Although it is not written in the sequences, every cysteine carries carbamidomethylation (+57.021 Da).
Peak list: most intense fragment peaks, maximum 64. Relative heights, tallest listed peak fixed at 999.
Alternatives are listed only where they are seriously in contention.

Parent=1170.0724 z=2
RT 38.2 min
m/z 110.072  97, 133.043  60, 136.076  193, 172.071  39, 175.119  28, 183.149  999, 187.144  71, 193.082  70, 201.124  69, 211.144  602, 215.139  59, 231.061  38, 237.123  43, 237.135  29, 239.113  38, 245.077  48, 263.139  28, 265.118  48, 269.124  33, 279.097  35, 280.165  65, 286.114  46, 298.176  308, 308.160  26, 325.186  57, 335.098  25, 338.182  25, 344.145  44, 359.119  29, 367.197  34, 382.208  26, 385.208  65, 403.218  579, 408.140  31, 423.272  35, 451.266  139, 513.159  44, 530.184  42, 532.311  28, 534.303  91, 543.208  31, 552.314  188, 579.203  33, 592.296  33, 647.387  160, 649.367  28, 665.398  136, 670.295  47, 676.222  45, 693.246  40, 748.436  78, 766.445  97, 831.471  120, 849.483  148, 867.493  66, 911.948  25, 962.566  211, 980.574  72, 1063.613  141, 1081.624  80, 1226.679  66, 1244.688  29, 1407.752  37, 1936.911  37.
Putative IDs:
* TIVHTITTITYYDENGNPISS, 99%
Elemental formula: C103H159N25O37; Monoisotopic mass: 2338.1329 Da; Error: -1.1 ppm; Bonds covered: 13 of 20; Stretches of unproven order: T1-I2, V3-H4, D13-G16, P18-I19
Peak identities:
193.082	y2
403.218	y4
215.139	b2
451.266	b4
552.314	b5
665.398	b6
766.445	b7
867.493	b8
980.574	b9
1081.624	b10
1244.688	b11
1407.752	b12
911.948	b16++
385.208	y4-H2O
534.303	b5-H2O
647.387	b6-H2O
748.436	b7-H2O
849.483	b8-H2O
962.566	b9-H2O
1063.613	b10-H2O
532.311	b10-H2O++
1226.679	b11-H2O
187.144	a2
423.272	a4
172.071	int. NG
183.149	int. PI-CO
201.124	int. IS
211.144	int. PI
237.123	int. TY-CO
237.135	int. VH
239.113	int. HT
245.077	int. DE
265.118	int. TY
269.124	int. GNP
279.097	int. YD
280.165	int. PIS-H2O
286.114	int. NGN
298.176	int. PIS
325.186	int. NPI
338.182	int. VHT
359.119	int. DEN
382.208	int. GNPI
408.140	int. YDE
543.208	int. TYYD
110.072	imm H
136.076	imm Y

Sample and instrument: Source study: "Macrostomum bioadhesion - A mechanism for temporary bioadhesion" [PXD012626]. Material from Macrostomum lignano was analysed. Sample conditions: strain: DV1; material: adhesive footprints. Digestion protease: trypsin. These are HCD spectra acquired on Q Exactive.